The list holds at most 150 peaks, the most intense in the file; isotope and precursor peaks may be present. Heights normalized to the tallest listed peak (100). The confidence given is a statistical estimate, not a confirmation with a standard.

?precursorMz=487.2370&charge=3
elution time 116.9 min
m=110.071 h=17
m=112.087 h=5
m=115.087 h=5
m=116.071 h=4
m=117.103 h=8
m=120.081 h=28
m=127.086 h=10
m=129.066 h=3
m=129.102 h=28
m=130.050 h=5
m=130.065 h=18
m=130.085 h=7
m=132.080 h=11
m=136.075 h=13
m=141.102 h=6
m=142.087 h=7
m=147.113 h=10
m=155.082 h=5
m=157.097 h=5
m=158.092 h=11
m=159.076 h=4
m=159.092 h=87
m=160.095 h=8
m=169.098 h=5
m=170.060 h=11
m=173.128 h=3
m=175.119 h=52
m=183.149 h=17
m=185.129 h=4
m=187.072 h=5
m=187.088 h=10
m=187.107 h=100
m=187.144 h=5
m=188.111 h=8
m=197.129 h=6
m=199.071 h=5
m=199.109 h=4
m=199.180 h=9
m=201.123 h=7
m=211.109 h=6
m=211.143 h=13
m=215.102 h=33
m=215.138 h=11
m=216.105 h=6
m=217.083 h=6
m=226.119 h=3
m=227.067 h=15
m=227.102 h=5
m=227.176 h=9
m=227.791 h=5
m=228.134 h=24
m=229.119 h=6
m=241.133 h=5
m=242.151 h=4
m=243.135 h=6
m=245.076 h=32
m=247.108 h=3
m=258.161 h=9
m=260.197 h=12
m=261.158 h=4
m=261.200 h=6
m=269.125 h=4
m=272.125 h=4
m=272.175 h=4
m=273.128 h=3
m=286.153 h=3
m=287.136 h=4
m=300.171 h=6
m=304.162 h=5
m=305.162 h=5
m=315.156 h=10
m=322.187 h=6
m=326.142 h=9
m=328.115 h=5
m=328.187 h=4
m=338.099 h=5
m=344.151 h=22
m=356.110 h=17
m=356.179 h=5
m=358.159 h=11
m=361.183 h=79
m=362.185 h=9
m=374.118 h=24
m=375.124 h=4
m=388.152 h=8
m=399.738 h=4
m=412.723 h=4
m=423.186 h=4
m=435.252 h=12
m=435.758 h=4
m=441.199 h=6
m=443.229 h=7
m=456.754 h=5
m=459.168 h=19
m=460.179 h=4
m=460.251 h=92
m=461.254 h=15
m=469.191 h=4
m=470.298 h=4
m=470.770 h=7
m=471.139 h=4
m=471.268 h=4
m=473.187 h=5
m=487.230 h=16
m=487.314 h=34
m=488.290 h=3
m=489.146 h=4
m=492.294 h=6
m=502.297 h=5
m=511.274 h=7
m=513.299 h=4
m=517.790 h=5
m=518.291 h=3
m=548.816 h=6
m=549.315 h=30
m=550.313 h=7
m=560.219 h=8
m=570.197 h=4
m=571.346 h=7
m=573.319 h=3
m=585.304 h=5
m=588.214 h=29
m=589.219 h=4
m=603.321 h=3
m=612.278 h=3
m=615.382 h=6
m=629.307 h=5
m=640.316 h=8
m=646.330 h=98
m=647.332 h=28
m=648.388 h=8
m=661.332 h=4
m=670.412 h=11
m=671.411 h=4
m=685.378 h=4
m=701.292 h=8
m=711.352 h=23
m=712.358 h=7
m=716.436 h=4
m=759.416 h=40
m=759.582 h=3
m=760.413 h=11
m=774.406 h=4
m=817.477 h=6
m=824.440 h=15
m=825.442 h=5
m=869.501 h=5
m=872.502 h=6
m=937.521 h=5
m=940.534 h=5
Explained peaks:
y1 +R: 175.119
y2 +E: 304.162
y3 +G: 361.183
y4 +V: 460.251
y5 +W: 646.330
y6 +L: 759.416
y7 +I: 872.502
b2 +DV: 215.102
b4 +ED: 459.168
b5 +E: 588.214
b6 +I: 701.292
y1-NH3: 158.092
y2-H2O: 286.153
y2-NH3: 287.136
y4-NH3: 443.229
y5-NH3: 629.307
y5-NH3 2+: 315.156
a2: 187.107
a5: 560.219
VG-CO internal: 129.102
VG internal: 157.097
GE-CO internal: 159.076
GE internal: 187.072
IL-CO internal: 199.180
VE-CO internal: 201.123
VE-H2O internal: 211.109
EI-CO internal: 215.138
ED-CO internal: 217.083
ED-H2O internal: 227.067
IL internal: 227.176
VE internal: 229.119
EI internal: 243.135
ED internal: 245.076
LW-CO internal: 272.175
LW internal: 300.171
EDE-H2O internal: 356.110
DEI internal: 358.159
EDE internal: 374.118
VEDE internal: 473.187
immonium R-NH3: 112.087
immonium W: 159.092
immonium W 13C: 160.095
a2 13C: 188.111
b2 13C: 216.105
y3 13C: 362.185
EDE internal 13C: 375.124
y4 13C: 461.254
b5 13C: 589.219
y5 13C: 647.332
y6 13C: 760.413
Peptide candidates:
* DVEDEILWVGER, high, 90%
Theoretical neutral mass: 1458.6991 Da; Intensity explained: 57%; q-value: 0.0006; Protein: Spectrin beta chain, non-erythrocytic 1 (Sptbn1, Q62261); Position in protein: 1493-1504; Measured neutral mass: 1458.689 Da

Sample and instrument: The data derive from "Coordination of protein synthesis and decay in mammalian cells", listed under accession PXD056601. Material from Mus musculus was analysed. The sample was digested using trypsin. The peptide ions were fragmented by HCD; the mass spectrometer was Orbitrap Exploris 480.